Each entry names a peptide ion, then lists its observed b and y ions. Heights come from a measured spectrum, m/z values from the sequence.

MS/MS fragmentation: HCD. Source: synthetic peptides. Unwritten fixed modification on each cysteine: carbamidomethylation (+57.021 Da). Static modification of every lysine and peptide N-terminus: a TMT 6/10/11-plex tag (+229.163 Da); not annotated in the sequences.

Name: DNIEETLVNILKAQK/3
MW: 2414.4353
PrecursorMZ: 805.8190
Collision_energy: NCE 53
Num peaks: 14
345.1971 91 b1
376.2757 31 y1
459.2401 100 b2
466.8183 1 y4^2
504.3343 14 y2
572.3242 50 b3
575.3714 20 y3
701.3668 53 b4
830.4093 43 b5
931.4570 27 b6
932.6293 2 y4
1044.5410 9 b7
1143.6095 3 b8
1257.6525 3 b9

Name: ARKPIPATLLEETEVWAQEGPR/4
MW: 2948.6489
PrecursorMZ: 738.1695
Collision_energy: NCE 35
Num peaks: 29
175.1190 27 y1
272.1717 6 y2
301.2073 4 b1
329.1932 30 y3
422.2090 6 y7^2
431.9518 8 b8^3
458.2358 16 y4
469.6465 21 b9^3
507.3411 21 b10^3
512.8552 8 b5^2
550.3553 40 b11^3
586.2944 31 y5
593.3695 36 b12^3
627.0521 23 b13^3
647.4240 33 b8^2
657.3315 73 y6
670.0663 20 b14^3
703.0891 14 b15^3
703.9660 50 b9^2
760.5081 42 b10^2
825.0294 54 b11^2
843.4108 100 y7
889.5507 51 b12^2
940.0745 22 b13^2
942.4792 43 y8
1004.5958 62 b14^2
1054.1300 19 b15^2
1071.5217 17 y9
1172.5695 20 y10

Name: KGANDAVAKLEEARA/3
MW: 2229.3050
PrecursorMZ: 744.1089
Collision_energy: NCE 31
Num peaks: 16
317.1932 48 y3
446.2358 11 y4
472.7819 13 b5^2
508.3005 7 b6^2
557.8347 15 b7^2
558.8323 6 y8^2
608.3666 7 y9^2
643.8851 100 y10^2
701.3986 22 y11^2
771.9822 9 b9^2
822.4493 9 y14^2
829.5296 5 b4
893.0455 22 b11^2
944.5566 37 b5
957.5668 60 b12^2
1116.6575 5 y8

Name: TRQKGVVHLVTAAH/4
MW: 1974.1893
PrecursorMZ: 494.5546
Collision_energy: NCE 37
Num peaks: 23
156.0768 100 y1
227.1139 15 y2
298.1510 5 y3
374.7086 1 y7^2
376.9133 3 b6^3
399.1987 10 y4
409.9361 7 b7^3
455.6224 99 b8^3
487.3190 2 b2
493.3171 68 b9^3
498.2671 9 y5
515.3321 3 b5^2
526.3399 28 b10^3
549.0002 1 y13^3
560.0225 16 b11^3
564.8663 13 b6^2
583.7015 14 b12^3
607.3806 7 b13^3
611.3511 3 y6
614.4005 22 b7^2
682.9300 36 b8^2
739.4720 5 b9^2
789.0062 1 b10^2

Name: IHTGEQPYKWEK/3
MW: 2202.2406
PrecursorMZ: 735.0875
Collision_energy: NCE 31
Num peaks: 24
343.2543 58 b1
376.2757 28 y1
448.2454 11 b6^2
480.3132 24 b2
505.3183 15 y2
524.8314 9 y4^2
581.3608 10 b3
638.3823 3 b4
654.8895 55 y6^2
691.3976 35 y3
718.9188 21 y7^2
756.9324 41 b9^2
767.4249 21 b5
783.4401 6 y8^2
811.9507 33 y9^2
849.9720 11 b10^2
862.4746 52 y10^2
895.4835 29 b6
914.4933 19 b11^2
931.0041 100 y11^2
1048.6555 6 y4
1211.7189 3 y5
1308.7716 14 y6
1622.8943 4 y9

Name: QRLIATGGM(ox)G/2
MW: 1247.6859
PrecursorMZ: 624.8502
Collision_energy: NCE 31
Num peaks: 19
223.0747 29 y2
280.0962 11 y3
337.1176 18 y4
358.2288 10 b1
406.2712 22 b5^2
438.1653 23 y5
456.7950 38 b6^2
485.3058 29 b7^2
509.2024 19 y6
513.8165 65 b8^2
514.3299 35 b2
587.3342 100 b9^2
627.4139 11 b3
740.4980 31 b4
811.5352 26 b5
891.4717 9 y9
912.5828 21 b6
969.6043 16 b7
1026.6257 36 b8

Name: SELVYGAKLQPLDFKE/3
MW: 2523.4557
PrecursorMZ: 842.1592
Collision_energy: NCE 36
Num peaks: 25
317.2022 15 b1
446.2448 44 b2
505.3183 22 y2
559.3289 44 b3
652.3867 74 y3
653.8922 63 b8^2
658.3973 48 b4
710.4342 48 b9^2
767.4137 19 y4
774.4635 100 b10^2
788.4792 7 y9^2
821.4606 19 b5
823.9977 4 y10^2
852.5084 15 y11^2
878.4821 7 b6
879.5319 7 b12^2
880.4977 7 y5
934.0401 11 y12^2
937.0454 37 b13^2
949.5192 11 b7
977.5505 74 y6
983.5743 7 y13^2
1040.1163 11 y14^2
1105.6091 7 y7
1218.6931 7 y8

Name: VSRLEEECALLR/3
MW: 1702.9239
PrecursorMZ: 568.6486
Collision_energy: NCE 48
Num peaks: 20
175.1190 100 y1
286.6895 13 b3^2
288.2030 15 y2
329.2386 33 b1
401.2871 10 y3
407.7528 12 b5^2
416.2707 14 b2
472.2741 11 b6^2
472.3242 9 y4
536.7955 31 b7^2
616.8108 17 b8^2
632.3549 16 y5
652.3293 3 b9^2
761.3975 9 y6
890.4400 7 y7
943.5410 2 b6
1019.4826 4 y8
1072.5836 2 b7
1132.5667 4 y9
1232.6143 3 b8

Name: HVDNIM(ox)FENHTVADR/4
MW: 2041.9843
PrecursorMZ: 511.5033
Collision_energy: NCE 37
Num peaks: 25
175.1190 50 y1
184.1182 11 b1^2
233.6524 3 b2^2
290.1459 6 y2
291.1659 71 b3^2
348.1873 53 b4^2
349.6826 8 y6^2
361.1830 28 y3
367.2291 100 b1
404.7294 17 b5^2
406.7041 9 y7^2
460.2514 37 y4
466.2975 17 b2
471.2254 5 y8^2
478.2471 7 b6^2
544.7596 21 y9^2
561.2991 50 y5
581.3245 37 b3
618.2773 15 y10^2
695.3674 63 b4
698.3580 20 y6
808.4515 10 b5
812.4009 20 y7
941.4435 12 y8
1088.5120 10 y9

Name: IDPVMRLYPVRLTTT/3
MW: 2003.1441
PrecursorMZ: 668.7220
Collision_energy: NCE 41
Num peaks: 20
120.0655 4 y1
221.1132 5 y2
343.2543 13 b1
394.2372 1 y7^2
458.2812 100 b2
471.2756 7 b6^2
527.8177 5 b7^2
555.3340 11 b3
591.3461 2 y5
609.3493 18 b8^2
610.3615 4 y10^2
654.4024 17 b4
657.8757 3 b9^2
707.4099 6 b10^2
773.9423 61 y13^2
785.4429 3 b5
787.4672 19 y7
831.4558 2 y14^2
950.5306 9 y8
1063.6146 9 y9